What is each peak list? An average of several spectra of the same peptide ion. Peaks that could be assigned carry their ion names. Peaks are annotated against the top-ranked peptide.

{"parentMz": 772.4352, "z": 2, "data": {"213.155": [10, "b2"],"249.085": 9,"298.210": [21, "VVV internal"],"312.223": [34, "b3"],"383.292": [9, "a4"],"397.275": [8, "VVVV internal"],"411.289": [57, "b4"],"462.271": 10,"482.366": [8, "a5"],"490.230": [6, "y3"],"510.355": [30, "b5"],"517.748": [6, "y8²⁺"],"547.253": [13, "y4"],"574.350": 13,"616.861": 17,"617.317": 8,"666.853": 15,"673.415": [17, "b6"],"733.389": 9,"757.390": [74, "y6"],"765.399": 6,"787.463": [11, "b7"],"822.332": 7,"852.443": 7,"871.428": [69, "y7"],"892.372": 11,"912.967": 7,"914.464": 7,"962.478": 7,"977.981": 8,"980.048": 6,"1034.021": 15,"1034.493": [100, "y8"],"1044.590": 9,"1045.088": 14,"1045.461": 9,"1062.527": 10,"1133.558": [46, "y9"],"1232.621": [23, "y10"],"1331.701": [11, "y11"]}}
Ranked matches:
- LVVVVYNPLGWER (99%)
Modified residues: none
Order not shown by the fragments: L1-V2, P8-L9, W11-R13

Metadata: Organism(s): Zea mays. Ion dissociation was performed by CID.